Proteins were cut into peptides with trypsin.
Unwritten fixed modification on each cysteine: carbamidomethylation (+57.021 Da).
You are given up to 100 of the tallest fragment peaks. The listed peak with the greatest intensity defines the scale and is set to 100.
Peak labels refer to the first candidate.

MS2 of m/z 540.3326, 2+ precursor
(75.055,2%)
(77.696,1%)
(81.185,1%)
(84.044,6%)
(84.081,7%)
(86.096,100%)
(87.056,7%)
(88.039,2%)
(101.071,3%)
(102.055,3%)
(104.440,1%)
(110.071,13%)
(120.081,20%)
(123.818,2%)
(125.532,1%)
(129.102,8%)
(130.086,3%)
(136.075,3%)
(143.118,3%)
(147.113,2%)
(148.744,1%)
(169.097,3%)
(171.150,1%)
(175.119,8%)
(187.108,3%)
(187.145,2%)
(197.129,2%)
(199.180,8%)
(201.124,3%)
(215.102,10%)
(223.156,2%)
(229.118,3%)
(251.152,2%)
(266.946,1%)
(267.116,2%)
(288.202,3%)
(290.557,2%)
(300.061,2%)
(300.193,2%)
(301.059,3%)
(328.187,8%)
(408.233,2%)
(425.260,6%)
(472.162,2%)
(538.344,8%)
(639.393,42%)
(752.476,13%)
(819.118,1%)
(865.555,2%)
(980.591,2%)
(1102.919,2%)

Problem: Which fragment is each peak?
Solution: 175.12 y1+ +R, 288.20 y2+ +L, 425.26 y3+ +H, 538.34 y4+ +I, 639.39 y5+ +T, 752.48 y6+ +I, 865.56 y7+ +L, 980.59 y8+ +D, 215.10 b2+ +VD, 328.19 b3+ +L, 408.23 y3-NH3+, 187.11 a2+, 300.19 a3+, 201.12 internal DL-CO, 223.16 internal IH-CO, 229.12 internal DL, 251.15 internal IH, 86.10 imm L/I, 88.04 imm D, 110.07 imm H

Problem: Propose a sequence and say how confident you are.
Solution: VDLITIHLR
Reliability: 0.99